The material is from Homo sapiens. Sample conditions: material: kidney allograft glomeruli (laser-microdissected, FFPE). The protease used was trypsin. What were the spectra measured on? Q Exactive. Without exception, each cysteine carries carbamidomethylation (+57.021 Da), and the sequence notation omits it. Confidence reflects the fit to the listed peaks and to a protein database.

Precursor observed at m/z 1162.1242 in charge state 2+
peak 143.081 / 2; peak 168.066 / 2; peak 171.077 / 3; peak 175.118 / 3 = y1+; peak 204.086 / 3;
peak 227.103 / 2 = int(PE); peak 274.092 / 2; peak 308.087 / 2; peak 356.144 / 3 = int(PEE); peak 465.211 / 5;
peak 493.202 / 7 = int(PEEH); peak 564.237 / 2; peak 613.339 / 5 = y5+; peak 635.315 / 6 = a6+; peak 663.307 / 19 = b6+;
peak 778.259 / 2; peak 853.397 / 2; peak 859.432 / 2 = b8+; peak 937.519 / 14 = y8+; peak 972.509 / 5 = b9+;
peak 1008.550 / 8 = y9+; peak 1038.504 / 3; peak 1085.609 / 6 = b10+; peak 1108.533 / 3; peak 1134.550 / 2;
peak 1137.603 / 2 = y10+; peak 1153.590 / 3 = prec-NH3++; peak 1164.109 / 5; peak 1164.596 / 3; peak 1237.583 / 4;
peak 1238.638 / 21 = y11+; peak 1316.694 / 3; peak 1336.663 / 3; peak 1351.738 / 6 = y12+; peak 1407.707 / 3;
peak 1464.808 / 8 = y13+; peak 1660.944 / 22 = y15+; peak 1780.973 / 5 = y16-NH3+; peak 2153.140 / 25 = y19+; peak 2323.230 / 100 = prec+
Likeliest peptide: VAPEEHPVLLTEAPLNPK(fo)ANR
Est. probability: 80%
Observed mass: 2322.234 Da